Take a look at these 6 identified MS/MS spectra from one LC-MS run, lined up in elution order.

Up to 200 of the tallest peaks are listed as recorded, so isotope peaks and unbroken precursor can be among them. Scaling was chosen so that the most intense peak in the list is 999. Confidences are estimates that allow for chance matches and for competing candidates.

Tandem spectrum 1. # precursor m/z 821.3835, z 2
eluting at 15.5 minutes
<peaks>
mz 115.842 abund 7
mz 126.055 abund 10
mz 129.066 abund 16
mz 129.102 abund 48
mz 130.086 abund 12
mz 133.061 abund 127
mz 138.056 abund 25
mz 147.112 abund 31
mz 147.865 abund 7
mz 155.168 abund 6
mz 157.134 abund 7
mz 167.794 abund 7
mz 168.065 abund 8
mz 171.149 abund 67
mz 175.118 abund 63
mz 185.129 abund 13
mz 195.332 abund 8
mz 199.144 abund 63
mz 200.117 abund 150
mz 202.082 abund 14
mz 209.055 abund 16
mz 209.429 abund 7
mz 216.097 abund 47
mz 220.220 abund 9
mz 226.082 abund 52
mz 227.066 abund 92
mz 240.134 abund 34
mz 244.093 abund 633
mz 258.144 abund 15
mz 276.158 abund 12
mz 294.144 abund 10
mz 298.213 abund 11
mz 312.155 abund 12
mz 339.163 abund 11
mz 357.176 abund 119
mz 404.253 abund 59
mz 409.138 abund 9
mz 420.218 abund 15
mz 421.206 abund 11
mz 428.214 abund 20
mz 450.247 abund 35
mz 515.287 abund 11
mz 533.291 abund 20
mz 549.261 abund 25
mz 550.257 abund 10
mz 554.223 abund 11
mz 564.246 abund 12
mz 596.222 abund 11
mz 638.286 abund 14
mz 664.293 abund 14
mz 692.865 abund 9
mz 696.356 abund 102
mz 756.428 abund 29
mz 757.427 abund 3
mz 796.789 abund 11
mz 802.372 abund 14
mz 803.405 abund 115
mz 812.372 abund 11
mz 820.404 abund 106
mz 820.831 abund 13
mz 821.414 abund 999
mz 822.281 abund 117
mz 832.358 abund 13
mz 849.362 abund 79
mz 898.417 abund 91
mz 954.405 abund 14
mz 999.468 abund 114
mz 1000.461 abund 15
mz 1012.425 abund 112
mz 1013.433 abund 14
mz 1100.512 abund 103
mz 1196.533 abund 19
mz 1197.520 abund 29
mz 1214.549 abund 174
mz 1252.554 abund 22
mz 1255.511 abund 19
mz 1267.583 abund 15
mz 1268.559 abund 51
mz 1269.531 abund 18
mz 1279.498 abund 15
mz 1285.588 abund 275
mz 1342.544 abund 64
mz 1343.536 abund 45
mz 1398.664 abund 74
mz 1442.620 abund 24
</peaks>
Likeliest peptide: DQIANTTSDYEKEK 99%
Labelled peaks: 147.112 = y1 | 276.158 = y2 | 404.253 = y3 | 533.291 = y4 | 696.356 = y5 | 898.417 = y7 | 999.468 = y8 | 1100.512 = y9 | 1214.549 = y10 | 1285.588 = y11 | 1398.664 = y12 | 244.093 = b2 | 357.176 = b3 | 428.214 = b4 | 129.102 = y1-H2O | 130.086 = y1-NH3 | 258.144 = y2-H2O | 515.287 = y4-H2O | 1196.533 = y10-H2O | 1197.520 = y10-NH3 | 1267.583 = y11-H2O | 1268.559 = y11-NH3 | 226.082 = b2-H2O | 227.066 = b2-NH3 | 339.163 = b3-H2O | 216.097 = a2 | 812.372 = precursor-H2O 2+ | 157.134 = IA-CO internal | 185.129 = IA internal | 421.206 = YEK internal
Probable co-eluting peptide: VVVSNEYGQDESSAR (2+, m/z 820.38): 175.118 = y1 | 199.144 = b2 | 298.213 = b3 | 420.218 = y4 | 549.261 = y5 | 664.293 = y6 | 1255.511 = y11 | 1342.544 = y12

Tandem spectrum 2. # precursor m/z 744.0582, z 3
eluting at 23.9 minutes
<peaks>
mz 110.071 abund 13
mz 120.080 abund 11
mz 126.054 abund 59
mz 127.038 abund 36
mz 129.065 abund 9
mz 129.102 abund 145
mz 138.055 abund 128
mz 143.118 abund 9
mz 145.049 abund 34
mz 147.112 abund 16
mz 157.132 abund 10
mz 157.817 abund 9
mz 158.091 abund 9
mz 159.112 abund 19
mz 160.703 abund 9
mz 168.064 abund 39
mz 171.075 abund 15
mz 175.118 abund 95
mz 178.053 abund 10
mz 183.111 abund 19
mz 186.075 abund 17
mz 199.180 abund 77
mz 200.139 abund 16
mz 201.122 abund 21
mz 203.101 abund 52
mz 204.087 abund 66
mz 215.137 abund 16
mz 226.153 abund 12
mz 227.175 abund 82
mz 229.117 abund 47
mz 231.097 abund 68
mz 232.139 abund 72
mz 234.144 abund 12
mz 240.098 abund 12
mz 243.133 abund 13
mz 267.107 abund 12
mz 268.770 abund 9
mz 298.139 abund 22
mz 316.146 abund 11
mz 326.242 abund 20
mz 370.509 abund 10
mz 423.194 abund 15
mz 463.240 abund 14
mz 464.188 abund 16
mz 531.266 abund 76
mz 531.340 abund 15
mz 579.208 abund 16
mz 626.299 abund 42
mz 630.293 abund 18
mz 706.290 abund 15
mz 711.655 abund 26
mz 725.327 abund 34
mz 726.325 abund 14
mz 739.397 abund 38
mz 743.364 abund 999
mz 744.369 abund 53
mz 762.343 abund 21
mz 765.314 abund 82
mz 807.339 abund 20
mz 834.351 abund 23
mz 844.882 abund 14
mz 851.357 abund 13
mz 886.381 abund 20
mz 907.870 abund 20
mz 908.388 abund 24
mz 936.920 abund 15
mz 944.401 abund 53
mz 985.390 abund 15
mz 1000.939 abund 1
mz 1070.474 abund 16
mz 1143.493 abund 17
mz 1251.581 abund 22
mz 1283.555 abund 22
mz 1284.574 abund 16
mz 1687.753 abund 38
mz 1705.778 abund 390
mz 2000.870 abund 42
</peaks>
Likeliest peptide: IIVAKPPNNPELHTSQGSDGR 90%
Labelled peaks: 175.118 = y1 | 232.139 = y2 | 1705.778 = y16 | 227.175 = b2 | 326.242 = b3 | 158.091 = y1-NH3 | 844.882 = y16-NH3 2+ | 199.180 = a2 | 423.194 = PPNN internal | 110.071 = immonium H

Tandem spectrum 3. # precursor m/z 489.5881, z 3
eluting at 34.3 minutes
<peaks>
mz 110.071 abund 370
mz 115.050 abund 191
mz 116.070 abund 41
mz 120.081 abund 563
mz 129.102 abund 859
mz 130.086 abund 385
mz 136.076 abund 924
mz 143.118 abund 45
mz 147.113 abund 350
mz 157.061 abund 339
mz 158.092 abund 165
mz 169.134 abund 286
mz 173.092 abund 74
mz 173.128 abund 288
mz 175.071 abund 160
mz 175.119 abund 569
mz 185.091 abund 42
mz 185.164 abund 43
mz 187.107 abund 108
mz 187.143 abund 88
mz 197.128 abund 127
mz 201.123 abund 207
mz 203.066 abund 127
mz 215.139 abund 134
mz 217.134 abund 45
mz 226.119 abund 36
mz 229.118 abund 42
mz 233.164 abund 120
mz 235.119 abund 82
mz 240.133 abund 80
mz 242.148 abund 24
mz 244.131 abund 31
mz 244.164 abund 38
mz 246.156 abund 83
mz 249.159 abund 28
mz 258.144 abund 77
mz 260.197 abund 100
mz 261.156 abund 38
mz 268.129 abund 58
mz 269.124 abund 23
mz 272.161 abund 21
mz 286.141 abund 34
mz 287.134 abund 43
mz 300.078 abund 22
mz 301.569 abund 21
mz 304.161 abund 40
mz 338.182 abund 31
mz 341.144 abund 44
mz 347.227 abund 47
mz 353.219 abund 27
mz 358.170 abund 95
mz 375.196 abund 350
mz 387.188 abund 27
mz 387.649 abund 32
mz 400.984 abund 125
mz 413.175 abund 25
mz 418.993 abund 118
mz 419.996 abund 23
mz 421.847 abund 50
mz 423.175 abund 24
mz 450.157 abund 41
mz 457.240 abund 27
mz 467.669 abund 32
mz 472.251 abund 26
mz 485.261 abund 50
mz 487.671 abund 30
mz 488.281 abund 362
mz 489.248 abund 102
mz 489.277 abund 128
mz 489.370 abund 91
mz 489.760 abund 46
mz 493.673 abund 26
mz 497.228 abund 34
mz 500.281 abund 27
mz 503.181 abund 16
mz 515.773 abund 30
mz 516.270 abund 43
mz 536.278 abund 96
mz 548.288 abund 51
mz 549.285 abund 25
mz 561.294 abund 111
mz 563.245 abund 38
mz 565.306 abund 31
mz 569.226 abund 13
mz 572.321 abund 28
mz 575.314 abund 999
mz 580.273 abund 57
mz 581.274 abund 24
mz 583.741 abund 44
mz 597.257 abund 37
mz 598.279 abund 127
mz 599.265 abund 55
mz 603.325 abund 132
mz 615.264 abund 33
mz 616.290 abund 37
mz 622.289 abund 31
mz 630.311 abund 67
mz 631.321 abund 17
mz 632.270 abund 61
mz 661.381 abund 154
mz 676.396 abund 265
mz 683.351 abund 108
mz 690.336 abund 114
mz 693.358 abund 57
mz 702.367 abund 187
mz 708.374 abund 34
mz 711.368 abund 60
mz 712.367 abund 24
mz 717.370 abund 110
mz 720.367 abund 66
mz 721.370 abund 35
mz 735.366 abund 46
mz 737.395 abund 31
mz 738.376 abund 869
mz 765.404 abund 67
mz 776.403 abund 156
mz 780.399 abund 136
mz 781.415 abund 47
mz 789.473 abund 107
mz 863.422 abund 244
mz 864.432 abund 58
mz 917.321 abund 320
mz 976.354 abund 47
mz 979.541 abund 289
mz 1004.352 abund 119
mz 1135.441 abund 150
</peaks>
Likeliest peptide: EKEQTLYSLAER 99%
Labelled peaks: 175.119 = y1 | 304.161 = y2 | 375.196 = y3 | 575.314 = y5 | 738.376 = y6 | 258.144 = b2 | 387.188 = b3 | 616.290 = b5 | 158.092 = y1-NH3 | 287.134 = y2-NH3 | 358.170 = y3-NH3 | 720.367 = y6-H2O | 240.133 = b2-H2O | 185.091 = b3-H2O 2+ | 497.228 = b4-H2O | 598.279 = b5-H2O | 599.265 = b5-NH3 | 711.368 = b6-H2O | 272.161 = SLA internal | 136.076 = immonium Y | 712.367 = b6-H2O isotope | 721.370 = y6-H2O isotope

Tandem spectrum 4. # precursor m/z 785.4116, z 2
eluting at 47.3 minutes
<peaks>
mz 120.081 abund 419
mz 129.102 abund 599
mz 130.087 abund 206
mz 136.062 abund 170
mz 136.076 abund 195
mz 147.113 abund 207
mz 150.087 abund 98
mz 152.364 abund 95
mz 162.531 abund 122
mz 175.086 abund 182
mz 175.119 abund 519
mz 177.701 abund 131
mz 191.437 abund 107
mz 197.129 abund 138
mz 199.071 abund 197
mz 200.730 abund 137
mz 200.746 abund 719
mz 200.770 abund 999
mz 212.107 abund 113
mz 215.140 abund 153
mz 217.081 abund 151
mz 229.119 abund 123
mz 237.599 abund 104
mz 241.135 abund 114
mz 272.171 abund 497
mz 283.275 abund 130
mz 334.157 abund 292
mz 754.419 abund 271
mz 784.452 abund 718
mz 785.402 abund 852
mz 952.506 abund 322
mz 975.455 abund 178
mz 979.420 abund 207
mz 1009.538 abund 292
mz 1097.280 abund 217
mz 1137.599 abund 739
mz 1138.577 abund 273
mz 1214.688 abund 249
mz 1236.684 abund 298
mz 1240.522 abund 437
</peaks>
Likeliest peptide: FWVGAGPTPSPQGIR 90%
Labelled peaks: 175.119 = y1 | 754.419 = y7 | 952.506 = y9 | 1009.538 = y10 | 1137.599 = y12 | 1236.684 = y13 | 334.157 = b2 | 120.081 = immonium F

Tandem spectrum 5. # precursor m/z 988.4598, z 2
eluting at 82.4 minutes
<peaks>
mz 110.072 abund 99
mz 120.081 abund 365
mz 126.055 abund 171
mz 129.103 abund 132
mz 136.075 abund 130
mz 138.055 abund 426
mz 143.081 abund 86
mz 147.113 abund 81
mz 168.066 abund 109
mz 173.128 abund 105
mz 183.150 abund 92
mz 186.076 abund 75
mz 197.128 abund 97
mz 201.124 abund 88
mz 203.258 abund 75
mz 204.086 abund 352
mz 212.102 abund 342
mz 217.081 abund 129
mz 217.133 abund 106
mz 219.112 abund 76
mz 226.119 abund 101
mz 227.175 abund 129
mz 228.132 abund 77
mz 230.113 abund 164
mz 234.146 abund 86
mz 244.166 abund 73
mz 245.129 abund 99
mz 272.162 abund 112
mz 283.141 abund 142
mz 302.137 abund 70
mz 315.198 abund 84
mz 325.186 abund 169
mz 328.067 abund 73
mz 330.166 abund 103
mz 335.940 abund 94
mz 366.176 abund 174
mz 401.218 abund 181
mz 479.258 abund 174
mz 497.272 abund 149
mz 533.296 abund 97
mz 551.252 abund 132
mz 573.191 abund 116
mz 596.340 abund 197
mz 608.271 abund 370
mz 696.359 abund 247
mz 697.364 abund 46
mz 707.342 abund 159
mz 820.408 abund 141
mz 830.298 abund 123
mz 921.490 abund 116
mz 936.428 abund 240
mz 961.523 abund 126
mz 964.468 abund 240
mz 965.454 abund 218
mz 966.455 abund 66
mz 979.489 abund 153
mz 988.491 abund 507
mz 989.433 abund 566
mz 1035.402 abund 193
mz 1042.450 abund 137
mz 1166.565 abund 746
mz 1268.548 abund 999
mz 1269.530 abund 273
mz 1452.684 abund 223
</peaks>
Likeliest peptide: AASIAFFPEAC[+57.0215]DYLADSK 90%
Labelled peaks: 147.113 = y1 | 234.146 = y2 | 533.296 = y5 | 696.359 = y6 | 1042.450 = y9 | 1268.548 = y11 | 143.081 = b2 | 230.113 = b3 | 129.103 = y1-H2O | 212.102 = b3-H2O | 325.186 = b4-H2O | 272.162 = ASI internal | 120.081 = immonium F | 136.075 = immonium Y | 697.364 = y6 isotope

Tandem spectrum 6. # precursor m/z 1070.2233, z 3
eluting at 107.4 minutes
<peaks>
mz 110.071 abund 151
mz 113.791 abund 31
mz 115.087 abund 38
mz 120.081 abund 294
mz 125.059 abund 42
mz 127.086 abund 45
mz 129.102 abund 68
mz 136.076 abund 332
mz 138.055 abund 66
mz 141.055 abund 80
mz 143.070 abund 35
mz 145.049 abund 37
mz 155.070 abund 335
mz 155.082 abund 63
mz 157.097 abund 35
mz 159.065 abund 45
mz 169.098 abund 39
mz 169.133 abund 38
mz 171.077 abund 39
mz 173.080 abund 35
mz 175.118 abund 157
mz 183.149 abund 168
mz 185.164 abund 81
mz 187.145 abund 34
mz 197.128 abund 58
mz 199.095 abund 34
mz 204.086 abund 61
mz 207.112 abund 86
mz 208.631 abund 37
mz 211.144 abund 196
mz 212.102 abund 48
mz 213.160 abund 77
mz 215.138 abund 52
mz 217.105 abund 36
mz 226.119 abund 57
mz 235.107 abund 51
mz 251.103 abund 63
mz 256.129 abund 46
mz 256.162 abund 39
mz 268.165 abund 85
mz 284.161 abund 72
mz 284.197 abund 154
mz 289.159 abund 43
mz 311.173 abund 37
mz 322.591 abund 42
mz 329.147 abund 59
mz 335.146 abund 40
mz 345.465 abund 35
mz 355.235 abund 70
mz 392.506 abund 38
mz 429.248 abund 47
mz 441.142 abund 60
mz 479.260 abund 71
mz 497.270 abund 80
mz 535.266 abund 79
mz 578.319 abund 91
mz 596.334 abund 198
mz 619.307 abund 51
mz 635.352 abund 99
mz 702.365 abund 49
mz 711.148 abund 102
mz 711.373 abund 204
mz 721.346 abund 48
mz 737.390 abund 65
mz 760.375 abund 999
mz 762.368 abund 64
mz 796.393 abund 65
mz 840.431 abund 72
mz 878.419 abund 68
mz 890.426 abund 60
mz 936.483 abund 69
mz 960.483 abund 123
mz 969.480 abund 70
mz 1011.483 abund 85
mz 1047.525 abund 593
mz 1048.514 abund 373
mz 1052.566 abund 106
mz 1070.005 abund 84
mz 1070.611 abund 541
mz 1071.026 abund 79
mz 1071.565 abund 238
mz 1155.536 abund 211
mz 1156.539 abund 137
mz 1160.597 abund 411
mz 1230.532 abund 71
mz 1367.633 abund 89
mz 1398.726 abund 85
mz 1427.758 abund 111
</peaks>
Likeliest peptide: LVAAPLFELYDNSQGYGPIISSLPQSLC[+57.0215]R 90%
Labelled peaks: 175.118 = y1 | 335.146 = y2 | 535.266 = y4 | 760.375 = y6 | 960.483 = y8 | 1047.525 = y9 | 1160.597 = y10 | 1427.758 = y13 | 213.160 = b2 | 284.197 = b3 | 355.235 = b4 | 185.164 = a2 | 268.165 = GPI internal | 429.248 = APLF internal | 120.081 = immonium F | 136.076 = immonium Y

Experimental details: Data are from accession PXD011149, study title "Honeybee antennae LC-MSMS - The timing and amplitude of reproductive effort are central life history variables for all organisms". Sample species: Apis mellifera. The study asks why honey bees selected for royal jelly production raise far more queens, focusing on sensory differences in nurse bees. Antennal proteomes of nurse bees from unselected Italian bees and royal jelly bees (3 colonies each) were compared by label-free quantification. Proteins were cut into peptides with trypsin. MS used: Q Exactive.